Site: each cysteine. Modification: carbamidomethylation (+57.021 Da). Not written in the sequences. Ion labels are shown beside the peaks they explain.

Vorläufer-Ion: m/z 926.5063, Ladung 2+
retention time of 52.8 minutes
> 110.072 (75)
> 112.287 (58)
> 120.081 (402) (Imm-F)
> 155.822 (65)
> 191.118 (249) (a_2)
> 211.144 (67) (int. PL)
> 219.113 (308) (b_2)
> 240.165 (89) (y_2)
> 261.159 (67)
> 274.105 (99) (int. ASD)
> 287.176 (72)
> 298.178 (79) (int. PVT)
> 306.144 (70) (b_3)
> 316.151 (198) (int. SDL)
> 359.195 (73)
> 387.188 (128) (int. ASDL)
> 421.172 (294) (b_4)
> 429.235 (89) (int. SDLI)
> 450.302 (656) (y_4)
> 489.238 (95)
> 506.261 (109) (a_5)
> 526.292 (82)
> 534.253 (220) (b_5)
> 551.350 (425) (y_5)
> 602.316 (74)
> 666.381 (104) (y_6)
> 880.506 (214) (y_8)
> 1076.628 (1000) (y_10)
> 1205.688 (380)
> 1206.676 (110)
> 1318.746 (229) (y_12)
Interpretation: FASDLIEPVTLDTPLSK[+6.0201]
Estimated probability: 99%
Alternative assignments: n/a
PTMs: a heavy SILAC label on K17; Molecular formula: C78[13C]6H136N18O28; Error: +0.4 ppm; Explained intensity: 81%; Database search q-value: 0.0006; From protein: Telomere-associated protein RIF1 (Rif1, Q6PR54); Location: 2347-2363; Protein's organism: Mus musculus; Residues the ladder does not order: F1-A2, I6-E7, P8-V9, T10-L11, P14-L15, S16-K17

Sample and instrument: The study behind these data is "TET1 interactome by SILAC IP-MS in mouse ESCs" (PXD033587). The sample was obtained from Mus musculus. Experimental condition: material: embryonic stem cells; silac mix: Tet1 FLAG IP (light) vs empty vector IP (heavy). The peptides result from digestion with trypsin. Recorded with HCD fragmentation (instrument: LTQ Orbitrap Velos).